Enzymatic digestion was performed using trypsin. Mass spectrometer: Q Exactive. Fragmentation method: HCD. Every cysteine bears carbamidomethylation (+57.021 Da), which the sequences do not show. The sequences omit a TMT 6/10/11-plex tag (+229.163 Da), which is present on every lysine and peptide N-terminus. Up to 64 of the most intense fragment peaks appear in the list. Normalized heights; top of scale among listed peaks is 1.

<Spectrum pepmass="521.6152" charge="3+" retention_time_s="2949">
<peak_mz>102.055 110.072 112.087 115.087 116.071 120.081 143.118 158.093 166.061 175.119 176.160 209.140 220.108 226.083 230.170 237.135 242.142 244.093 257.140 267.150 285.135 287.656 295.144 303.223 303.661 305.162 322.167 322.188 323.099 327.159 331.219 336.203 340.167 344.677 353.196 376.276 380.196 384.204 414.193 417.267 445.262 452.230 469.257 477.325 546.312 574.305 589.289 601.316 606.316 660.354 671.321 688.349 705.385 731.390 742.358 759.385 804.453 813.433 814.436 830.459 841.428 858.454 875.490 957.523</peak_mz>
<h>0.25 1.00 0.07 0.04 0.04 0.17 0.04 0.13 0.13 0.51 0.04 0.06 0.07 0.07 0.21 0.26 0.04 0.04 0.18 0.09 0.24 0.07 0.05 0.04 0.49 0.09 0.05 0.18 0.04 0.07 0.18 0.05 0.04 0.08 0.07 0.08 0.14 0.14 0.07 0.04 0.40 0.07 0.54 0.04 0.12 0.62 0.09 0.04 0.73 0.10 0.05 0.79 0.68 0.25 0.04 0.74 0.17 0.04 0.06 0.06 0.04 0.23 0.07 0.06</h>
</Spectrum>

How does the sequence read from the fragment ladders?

Precursor m/z = 521.6152, charge = 3+, neutral mass = 1561.824 Da.

The y ladder begins at 19.018 (water plus a proton) and is read from the C-terminus:
y1 175.119: +156.101 = R
y2 322.188: +147.069 = F
y3 469.257: +147.069 = F
y4 606.316: +137.059 = H
y5 705.385: +99.069 = V
y6 804.453: +99.068 = V
y7 875.490: +71.037 = A
From the end of the y ladder to the whole peptide (MH+): 687.34 = an unresolved gap

b-ion ladder, read starting at the N-terminus, from a single proton (1.007):
b1 331.219: +330.212 = T with the terminal +229.16
b2 445.262: +114.043 = N
b3 574.305: +129.043 = E
b4 688.349: +114.044 = N
b5 759.385: +71.036 = A
b6 858.454: +99.069 = V
b7 957.523: +99.069 = V

Peptide: TNENAVVHFFR | calculated mass: 1561.820 Da.

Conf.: 99%
Assigned peaks: immonium H 110.07, b4 688.35, b5 759.39, y4 606.32, y5 705.39, b3 574.31, y3 469.26, y1 175.12, y4++ 303.66, b2 445.26, VH internal 237.14, a5 731.39, immonium E 102.06, HF internal 285.14, b6 858.45, whole tag 230.17, y2 322.19, b1 331.22, HF-CO internal 257.14, immonium F 120.08, y6 804.45, VHF internal 384.20, y1-NH3 158.09, a3 546.31, a4 660.35, y4-NH3 589.29, FF-CO internal 267.15, y2-NH3 305.16, y3-NH3 452.23, y5++ 353.20, y7 875.49, immonium R-NH3 112.09, NE-H2O internal 226.08, a6 830.46, VH-CO internal 209.14, b7 957.52, VVH internal 336.20, FF internal 295.14, b4-NH3 671.32, b6-NH3 841.43, b5-NH3 742.36, NE internal 244.09, a2 417.27, a1 303.22